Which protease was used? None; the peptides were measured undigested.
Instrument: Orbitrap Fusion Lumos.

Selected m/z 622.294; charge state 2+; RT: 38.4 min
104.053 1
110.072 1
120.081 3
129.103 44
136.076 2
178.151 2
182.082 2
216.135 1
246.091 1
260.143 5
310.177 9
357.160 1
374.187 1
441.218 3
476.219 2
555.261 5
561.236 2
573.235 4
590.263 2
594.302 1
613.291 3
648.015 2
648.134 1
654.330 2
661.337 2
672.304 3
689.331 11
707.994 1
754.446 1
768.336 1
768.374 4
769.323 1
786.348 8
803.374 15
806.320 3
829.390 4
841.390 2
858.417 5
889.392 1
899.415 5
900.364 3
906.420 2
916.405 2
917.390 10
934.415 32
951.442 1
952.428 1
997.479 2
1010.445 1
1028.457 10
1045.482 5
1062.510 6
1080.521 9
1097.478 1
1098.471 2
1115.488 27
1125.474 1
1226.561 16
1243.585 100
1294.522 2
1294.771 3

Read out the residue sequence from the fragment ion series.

Precursor m/z 622.294 at 2+ works out to 1242.573 Da neutral mass.

The y ladder begins at 19.018 (water plus a proton) and is read from the C-terminus:
y1 182.082: +163.064 = Y
y2 310.177: +128.095 = K
y3 441.218: +131.041 = M
y4 555.261: +114.043 = N
y5 654.330: +99.069 = V
y6 768.374: +114.044 = N
y7 899.415: +131.041 = M
y8 1028.457: +129.042 = E
y9 1115.488: +87.031 = S
Last y ion to whole peptide (MH+): 128.09 = K

b ions in order from the N-terminus, measured from a proton (1.007):
b2 216.135: +215.128 = tentatively K + S, order unknown
b4 476.219: +260.084 = tentatively E + M, order unknown
b5 590.263: +114.044 = N
b6 689.331: +99.068 = V
b7 803.374: +114.043 = N
b8 934.415: +131.041 = M
b9 1062.510: +128.095 = K
Going from the last b ion to the whole peptide (MH+ minus water): 163.06 = Y

KSEMNVNMKY matches; calculated mass 1242.574 Da.

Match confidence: 0.99
Ions assigned: {"182.08": "y1", "310.18": "y2", "441.22": "y3", "555.26": "y4", "654.33": "y5", "768.37": "y6", "899.42": "y7", "1028.46": "y8", "1115.49": "y9", "216.14": "b2", "476.22": "b4", "590.26": "b5", "689.33": "b6", "803.37": "b7", "934.42": "b8", "1062.51": "b9", "1010.45": "y8-H2O", "1097.48": "y9-H2O", "1098.47": "y9-NH3", "573.24": "b5-NH3", "672.30": "b6-NH3", "786.35": "b7-NH3", "916.41": "b8-H2O", "917.39": "b8-NH3", "1045.48": "b9-NH3", "661.34": "a6", "906.42": "a8", "613.29": "prec-H2O++", "1243.59": "prec", "246.09": "int. MN", "260.14": "int. MK", "374.19": "int. NMK", "104.05": "Imm-M", "136.08": "Imm-Y"}